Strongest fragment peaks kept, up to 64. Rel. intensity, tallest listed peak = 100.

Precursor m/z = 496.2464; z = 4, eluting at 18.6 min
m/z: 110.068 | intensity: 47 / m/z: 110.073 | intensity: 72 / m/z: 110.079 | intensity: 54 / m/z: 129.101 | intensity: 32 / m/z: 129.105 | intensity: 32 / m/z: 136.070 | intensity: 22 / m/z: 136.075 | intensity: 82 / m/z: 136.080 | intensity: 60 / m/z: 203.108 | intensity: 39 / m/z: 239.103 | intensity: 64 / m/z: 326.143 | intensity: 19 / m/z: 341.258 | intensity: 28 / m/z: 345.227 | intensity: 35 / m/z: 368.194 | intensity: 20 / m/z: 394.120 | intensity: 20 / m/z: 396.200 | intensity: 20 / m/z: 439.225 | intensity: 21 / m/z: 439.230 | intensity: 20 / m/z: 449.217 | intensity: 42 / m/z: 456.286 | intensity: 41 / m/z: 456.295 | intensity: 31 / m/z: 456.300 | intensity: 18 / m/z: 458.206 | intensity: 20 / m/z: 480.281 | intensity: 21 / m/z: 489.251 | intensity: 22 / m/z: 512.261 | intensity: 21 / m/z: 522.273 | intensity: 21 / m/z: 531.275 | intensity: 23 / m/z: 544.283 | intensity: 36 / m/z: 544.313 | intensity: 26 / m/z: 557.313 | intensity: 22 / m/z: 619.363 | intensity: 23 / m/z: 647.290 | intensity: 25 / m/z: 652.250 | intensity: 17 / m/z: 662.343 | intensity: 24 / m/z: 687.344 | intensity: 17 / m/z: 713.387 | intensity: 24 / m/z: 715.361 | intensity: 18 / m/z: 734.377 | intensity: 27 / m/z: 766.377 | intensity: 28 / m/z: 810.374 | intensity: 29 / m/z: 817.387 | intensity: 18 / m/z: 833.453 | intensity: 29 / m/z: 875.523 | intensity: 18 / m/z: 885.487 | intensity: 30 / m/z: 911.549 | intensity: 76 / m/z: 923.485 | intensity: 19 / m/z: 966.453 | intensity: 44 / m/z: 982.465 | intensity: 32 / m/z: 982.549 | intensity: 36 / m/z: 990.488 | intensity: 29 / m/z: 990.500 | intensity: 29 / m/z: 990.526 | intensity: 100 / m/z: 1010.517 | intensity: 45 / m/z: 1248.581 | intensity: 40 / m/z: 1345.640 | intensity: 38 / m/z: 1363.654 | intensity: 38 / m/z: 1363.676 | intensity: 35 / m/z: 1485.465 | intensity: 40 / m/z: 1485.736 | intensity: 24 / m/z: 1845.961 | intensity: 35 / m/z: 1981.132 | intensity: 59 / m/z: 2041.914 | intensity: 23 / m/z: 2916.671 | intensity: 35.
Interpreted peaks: 110.07 imm. H; 136.08 imm. Y; 239.10 y2; 341.26 b3; 439.23 int. TSHI; 456.29 b4; 489.25 y4; 734.38 b6; 810.37 y7; 923.49 y8; 1248.58 y11; 1345.64 y12-H2O; 1363.65 y12
Match: KVLDYDTSHIYTGHIYG
Confidence: 90%
Mods: none
Chemical formula: C91H132N22O28
Calculated monoisotopic mass: 1980.9581 Da
Cleavages seen: 8 of 16
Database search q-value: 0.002
From protein: Disintegrin and metalloproteinase domain-containing protein 10 (ADAM10, O14672)
Protein positions: 93-109
Precursor neutral mass: 1980.956 Da
Order not shown by the fragments: K1-L3, T7-H9, Y11-G13, H14-I15, Y16-G17

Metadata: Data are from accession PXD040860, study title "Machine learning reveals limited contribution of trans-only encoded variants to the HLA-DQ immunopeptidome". Taxonomy: Homo sapiens. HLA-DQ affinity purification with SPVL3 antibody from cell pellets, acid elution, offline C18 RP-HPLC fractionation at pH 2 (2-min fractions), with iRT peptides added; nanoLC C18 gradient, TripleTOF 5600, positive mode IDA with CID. Sample conditions: run type: fraction series; strain: IHW09052; material: HLA-homozygous B lymphoblastoid cells; medium: RPMI with 15% fetal bovine serum and sodium pyruvate; extract: HLA-DQ-bound peptides (SPVL3 antibody affinity eluate); fraction: RP-HPLC fraction 21. Proteolytic digestion was not part of the sample preparation. Instrument = TripleTOF 5600.